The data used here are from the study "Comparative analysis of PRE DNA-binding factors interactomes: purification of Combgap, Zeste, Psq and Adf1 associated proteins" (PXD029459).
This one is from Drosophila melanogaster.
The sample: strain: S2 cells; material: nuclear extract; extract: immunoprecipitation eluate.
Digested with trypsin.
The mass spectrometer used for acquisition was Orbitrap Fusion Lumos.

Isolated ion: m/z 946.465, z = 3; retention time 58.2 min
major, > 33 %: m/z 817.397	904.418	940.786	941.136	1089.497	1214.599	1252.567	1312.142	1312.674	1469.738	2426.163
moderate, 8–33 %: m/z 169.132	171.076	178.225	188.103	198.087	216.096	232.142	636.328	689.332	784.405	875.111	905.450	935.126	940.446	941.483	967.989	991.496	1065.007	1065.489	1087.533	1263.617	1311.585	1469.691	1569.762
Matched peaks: a2 at 188.103, b2-H2O at 198.087, b2 at 216.096, y6 at 689.332, b14-H2O²⁺ at 784.405, y8 at 817.397, y9 at 904.418, precursor-H2O³⁺ at 940.446, precursor-NH3³⁺ at 940.786, y11 at 1089.497, y12 at 1252.567, b13-NH3 at 1469.738, y22 at 2426.163
Putative IDs: {"QSPVGQLFRPDNFVYGQSGAGNNWAK": "90%"}
PTMs: none
Formula: C127H185N37O38
Monoisotopic mass: 2836.3681 Da
Backbone bonds with an ion: 7 of 25
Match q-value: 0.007
Observed mass: 2836.373 Da